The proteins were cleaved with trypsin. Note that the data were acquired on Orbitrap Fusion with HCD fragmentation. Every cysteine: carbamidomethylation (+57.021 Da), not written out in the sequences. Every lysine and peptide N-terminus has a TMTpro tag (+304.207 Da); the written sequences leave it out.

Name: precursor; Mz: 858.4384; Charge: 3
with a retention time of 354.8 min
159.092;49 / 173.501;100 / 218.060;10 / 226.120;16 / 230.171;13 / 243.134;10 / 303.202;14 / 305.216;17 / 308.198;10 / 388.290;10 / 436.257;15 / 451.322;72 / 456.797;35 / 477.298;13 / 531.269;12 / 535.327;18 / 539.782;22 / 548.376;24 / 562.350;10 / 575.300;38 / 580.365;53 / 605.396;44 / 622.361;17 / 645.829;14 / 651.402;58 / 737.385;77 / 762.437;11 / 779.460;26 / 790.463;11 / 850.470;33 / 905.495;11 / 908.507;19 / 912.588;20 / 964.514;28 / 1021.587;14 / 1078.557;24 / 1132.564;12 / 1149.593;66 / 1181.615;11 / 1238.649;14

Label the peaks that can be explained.
159.09 immonium W; 218.06 internal GC; 243.13 internal LE; 305.22 intact tag; 436.26 b1; 451.32 y1; 535.33 b2; 562.35 y2-H2O; 580.37 y2; 622.36 b3; 651.40 y3; 737.39 b4; 762.44 y4-NH3; 779.46 y4; 850.47 b5; 908.51 y5; 964.51 b6; 1021.59 y6; 1078.56 b7; 1132.56 b8-NH3; 1149.59 b8; 1181.62 y7; 1238.65 y8

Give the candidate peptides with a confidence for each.
1. MVSDINNAWGCLEQAEK 99%

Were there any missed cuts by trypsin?
None present.

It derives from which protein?
Alpha-actinin-1 (Actn1, Q7TPR4), residues 360 to 376.